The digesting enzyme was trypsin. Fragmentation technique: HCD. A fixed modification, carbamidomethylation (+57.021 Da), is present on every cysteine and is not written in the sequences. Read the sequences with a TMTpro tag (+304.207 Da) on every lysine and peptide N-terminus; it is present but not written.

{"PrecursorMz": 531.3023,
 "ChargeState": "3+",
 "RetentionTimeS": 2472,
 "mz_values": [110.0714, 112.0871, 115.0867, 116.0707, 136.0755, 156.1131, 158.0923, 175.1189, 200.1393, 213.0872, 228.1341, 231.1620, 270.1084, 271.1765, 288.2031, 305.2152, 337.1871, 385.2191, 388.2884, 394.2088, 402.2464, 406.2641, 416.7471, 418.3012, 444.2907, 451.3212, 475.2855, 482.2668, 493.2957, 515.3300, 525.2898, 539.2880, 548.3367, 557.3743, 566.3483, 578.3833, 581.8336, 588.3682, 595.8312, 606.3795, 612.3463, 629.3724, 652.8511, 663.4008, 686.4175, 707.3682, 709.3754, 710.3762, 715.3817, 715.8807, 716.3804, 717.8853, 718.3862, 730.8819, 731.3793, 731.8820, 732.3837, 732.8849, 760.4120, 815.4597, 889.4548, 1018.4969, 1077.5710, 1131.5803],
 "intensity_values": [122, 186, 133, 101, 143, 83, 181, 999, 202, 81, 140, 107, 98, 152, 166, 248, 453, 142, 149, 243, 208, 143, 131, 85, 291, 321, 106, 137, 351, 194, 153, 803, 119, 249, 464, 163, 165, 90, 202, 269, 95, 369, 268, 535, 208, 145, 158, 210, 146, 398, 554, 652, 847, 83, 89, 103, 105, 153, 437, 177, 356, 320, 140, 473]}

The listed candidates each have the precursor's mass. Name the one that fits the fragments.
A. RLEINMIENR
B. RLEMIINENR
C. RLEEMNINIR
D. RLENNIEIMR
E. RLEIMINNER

C, namely RLEEMNINIR.

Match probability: 0.99
Identified fragments:
- 112.09: immonium R-NH3
- 158.09: y1-NH3
- 175.12: y1
- 200.14: internal-NI-CO
- 228.13: internal-NI
- 231.16: b1++
- 271.18: y2-NH3
- 288.20: y2
- 305.22: whole tag
- 385.22: y3-NH3
- 402.25: y3
- 416.75: b4++
- 482.27: b5++
- 515.33: y4
- 539.29: b6++
- 557.37: b2-NH3
- 595.83: b7++
- 612.35: y5-NH3
- 629.37: y5
- 652.85: b8++
- 686.42: b3-NH3
- 760.41: y6
- 815.46: b4-NH3
- 889.45: y7
- 1018.50: y8
- 1077.57: b6
- 1131.58: y9